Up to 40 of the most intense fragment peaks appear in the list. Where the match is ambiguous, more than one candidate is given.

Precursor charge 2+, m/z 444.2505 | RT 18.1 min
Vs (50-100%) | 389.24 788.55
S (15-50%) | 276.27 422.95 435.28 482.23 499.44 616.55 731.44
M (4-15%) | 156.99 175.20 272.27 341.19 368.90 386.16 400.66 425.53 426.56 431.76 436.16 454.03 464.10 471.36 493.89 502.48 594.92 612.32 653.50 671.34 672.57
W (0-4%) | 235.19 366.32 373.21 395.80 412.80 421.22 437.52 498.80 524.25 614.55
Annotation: 175.20 [y1]; 272.27 [b3]; 276.27 [y2]; 366.32 [y6++]; 389.24 [y3]; 435.28 [p-H2O++]; 471.36 [a5]; 482.23 [b5-NH3]; 499.44 [b5]; 502.48 [y4]; 612.32 [b6]; 616.55 [y5]; 731.44 [y6]; 788.55 [y7]
Hits:
1. VGDNILTR 98%
Modified residues: none | Neutral mass: 886.486 Da

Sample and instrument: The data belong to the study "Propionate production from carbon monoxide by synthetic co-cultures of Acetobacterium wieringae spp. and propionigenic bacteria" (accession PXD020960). The study's record names Acetobacterium wieringae and Anaerotignum neopropionicum DSM 3847. The sample: strain: Acetobacterium wieringae strain JM + Anaerotignum neopropionicum DSM 3847; material: cell pellet; treatment: carbon monoxide with 20 mM acetate; medium: basal medium with 1 mM formate, 0.1 g/L yeast extract, 20 mM acetate, CO/N2/CO2 (50:30:20) headspace; time: day 4; extract: SDS lysate, in-gel trypsin digest; fraction: gel slice 2. Digestion enzyme: trypsin. Instrument: LTQ Orbitrap (fragmentation by CID). Low-resolution MS/MS; allow 0.5 m/z on fragment masses.